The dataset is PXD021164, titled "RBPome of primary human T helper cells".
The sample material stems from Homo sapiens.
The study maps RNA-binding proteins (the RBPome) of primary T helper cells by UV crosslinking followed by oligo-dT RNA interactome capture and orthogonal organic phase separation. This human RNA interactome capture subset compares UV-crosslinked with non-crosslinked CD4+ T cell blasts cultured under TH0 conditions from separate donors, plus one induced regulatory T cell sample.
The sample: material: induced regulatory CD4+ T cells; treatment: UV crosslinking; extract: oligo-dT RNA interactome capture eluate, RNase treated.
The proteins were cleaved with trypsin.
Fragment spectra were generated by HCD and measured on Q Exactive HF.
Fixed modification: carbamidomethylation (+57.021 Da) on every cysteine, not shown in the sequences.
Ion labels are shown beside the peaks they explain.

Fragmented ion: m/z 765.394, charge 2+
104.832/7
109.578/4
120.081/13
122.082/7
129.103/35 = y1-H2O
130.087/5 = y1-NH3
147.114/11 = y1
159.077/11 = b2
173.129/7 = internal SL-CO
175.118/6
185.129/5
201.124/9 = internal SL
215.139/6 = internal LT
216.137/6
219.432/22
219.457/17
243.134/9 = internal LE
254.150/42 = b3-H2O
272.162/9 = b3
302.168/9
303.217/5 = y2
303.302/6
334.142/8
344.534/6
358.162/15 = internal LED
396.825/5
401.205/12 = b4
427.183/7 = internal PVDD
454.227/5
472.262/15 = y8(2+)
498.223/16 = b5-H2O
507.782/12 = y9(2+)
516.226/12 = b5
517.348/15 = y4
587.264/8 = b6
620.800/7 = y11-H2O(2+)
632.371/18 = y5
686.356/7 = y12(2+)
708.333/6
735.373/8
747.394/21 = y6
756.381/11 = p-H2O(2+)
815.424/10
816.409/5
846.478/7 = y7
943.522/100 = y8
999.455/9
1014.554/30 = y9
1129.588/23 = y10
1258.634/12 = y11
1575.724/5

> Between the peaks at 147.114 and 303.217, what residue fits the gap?
Here the gap is 156.103, a match for arginine (R) with its residue mass of 156.101.

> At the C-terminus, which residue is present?
Lysine, symbol K.

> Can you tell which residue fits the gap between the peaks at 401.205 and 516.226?
Delta = 115.021; match: aspartate (D) (residue mass 115.027).

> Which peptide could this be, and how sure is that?
1) ASLEDAPVDDLTRK: near certain, 99%

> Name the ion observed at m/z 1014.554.
The identity of the m/z 1014.554 peak is y9: the last 9 residues (APVDDLTRK), charge 1+.